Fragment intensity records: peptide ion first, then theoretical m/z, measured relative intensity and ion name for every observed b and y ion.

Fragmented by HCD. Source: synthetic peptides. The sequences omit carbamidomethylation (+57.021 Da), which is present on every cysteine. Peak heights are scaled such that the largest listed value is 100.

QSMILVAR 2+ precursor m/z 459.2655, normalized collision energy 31
458.309  100 y4
345.224  42 y3
702.433  39 y6
571.393  39 y5
246.156  28 y2
175.119  27 y1
789.465  18 y7
216.098  12 b2
347.138  6 b3
286.200  2 y5²⁺
743.412  1 b7
395.236  1 y7²⁺
351.720  1 y6²⁺
573.307  1 b5
229.658  1 y4²⁺
672.375  1 b6

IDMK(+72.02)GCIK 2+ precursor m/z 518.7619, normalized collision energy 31
229.118  100 b2
147.113  51 y1
260.197  23 y2
477.249  17 y4
360.159  7 b3
560.275  5 b4
777.327  2 b6
309.152  1 b5²⁺
280.641  1 b4²⁺
923.432  1 y7
404.706  1 y6²⁺
890.411  1 b7

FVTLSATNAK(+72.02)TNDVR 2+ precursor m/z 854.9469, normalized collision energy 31
1248.618  100 y11
247.144  72 b2
274.187  68 y2
1090.549  65 y9
348.192  54 b3
175.119  54 y1
989.501  41 y8
604.305  40 y5
804.421  39 y6
1161.586  36 y10
875.458  34 y7
1462.750  25 y13
1361.702  20 y12
503.257  12 y4
389.214  9 y3
461.276  8 b4
720.393  5 b7
619.345  4 b6
905.473  4 b9
438.233  3 y7²⁺
767.891  3 b14²⁺
781.413  2 y14²⁺
718.357  1 b13²⁺
1534.775  1 b14
548.308  1 b5
581.297  1 y10²⁺
1105.589  1 b10

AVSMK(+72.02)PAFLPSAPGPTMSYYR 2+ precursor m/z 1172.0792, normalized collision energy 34
1326.615  100 y12
1755.881  63 b17
175.119  51 y1
1754.857  47 y16
1071.493  37 y9
1439.699  22 y13
258.145  15 b3
171.113  13 b2
501.246  6 y3
338.182  6 y2
1087.026  6 y19²⁺
1624.840  6 b16

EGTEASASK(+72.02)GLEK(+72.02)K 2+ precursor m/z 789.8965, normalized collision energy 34
1091.594  100 y9
933.525  62 y7
646.377  62 y5
1162.631  52 y10
347.229  50 y2
1004.562  49 y8
846.493  29 y6
147.113  21 y1
476.271  20 y3
288.119  17 b3
187.071  14 b2
1291.674  12 y11
589.356  12 y4
417.162  5 b4
575.231  4 b6
933.416  2 b9

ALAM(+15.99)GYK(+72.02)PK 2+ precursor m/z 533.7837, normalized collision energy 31
185.128  100 b2
664.366  74 y5
244.166  48 y2
882.439  48 y7
811.402  32 y6
256.166  30 b3
147.113  27 y1
406.205  22 y6²⁺
441.723  22 y7²⁺
607.345  18 y4
444.282  16 y3
498.265  4 y8²⁺
995.523  3 y8
623.286  2 b6
460.731  2 b8²⁺
403.201  2 b4
920.455  2 b8
460.222  1 b5